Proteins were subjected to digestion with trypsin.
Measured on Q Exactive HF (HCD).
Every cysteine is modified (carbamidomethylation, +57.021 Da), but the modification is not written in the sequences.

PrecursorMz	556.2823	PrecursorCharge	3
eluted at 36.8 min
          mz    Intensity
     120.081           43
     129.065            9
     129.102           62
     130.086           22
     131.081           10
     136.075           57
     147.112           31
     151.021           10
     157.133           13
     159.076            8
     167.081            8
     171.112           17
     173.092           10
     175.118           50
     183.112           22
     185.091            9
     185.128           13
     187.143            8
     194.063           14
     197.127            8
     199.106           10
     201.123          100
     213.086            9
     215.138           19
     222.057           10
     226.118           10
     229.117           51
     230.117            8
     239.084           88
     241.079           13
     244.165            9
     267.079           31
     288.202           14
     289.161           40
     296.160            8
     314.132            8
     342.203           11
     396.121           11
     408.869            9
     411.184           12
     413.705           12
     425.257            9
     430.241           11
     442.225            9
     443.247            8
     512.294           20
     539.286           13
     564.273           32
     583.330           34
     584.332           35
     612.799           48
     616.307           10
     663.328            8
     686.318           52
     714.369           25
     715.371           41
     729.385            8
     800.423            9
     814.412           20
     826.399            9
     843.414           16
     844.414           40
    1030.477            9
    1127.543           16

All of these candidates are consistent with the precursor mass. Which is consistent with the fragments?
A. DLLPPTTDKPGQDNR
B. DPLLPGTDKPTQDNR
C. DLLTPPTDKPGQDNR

C: DLLTPPTDKPGQDNR. Matched b and y fragment ions: 8 for A, 3 for B and 12 for C.

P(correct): 0.99
Marked peaks: 201.123 = a2, 686.318 = y6, 229.117 = b2, 175.118 = y1, 612.799 = y11^2, 289.161 = y2, 564.273 = y10^2, 814.412 = y7, 1127.543 = y10, 411.184 = int(PPTD), 342.203 = b3, 1030.477 = y9, 442.225 = int(PTDK), 443.247 = b4, 296.160 = int(TPP), 314.132 = int(PTD), 663.328 = y12^2